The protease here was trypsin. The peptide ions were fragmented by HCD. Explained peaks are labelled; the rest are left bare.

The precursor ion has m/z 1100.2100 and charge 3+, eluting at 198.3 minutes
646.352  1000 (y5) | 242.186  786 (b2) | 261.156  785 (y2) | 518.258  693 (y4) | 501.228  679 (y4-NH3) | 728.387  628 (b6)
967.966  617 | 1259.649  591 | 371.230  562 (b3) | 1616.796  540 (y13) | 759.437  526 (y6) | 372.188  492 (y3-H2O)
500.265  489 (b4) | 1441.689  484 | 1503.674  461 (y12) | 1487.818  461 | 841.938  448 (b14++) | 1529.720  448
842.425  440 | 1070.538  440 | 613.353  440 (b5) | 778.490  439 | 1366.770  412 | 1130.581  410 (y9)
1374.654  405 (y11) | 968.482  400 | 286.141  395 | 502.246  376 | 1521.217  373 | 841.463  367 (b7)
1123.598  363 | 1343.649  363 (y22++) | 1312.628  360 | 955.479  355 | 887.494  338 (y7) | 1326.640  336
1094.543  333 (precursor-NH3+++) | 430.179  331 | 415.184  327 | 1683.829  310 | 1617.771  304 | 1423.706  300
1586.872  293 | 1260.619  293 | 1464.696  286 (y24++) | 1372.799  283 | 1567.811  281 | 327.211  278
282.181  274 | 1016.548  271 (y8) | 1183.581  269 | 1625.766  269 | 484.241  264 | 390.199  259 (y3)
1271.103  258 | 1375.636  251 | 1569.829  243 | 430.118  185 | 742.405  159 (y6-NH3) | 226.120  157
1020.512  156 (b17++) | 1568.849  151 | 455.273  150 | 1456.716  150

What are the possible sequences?
LKEEIDLLNRDLDDIEDENEQLKQENK
How sure: firm

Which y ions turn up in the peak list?
y2, y3, y4, y5, y6, y7, y8, y9, y11, y12, y13, y22 and y24.

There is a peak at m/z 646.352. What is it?
You are looking at y5 at m/z 646.352, which corresponds to the last 5 residues (KQENK), charge 1+.

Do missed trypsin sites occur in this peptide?
Yes: after K2, R10 and K23 (3 in all).

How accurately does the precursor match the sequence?
From the calculated m/z, 1100.2144, an error of -4.0 ppm follows.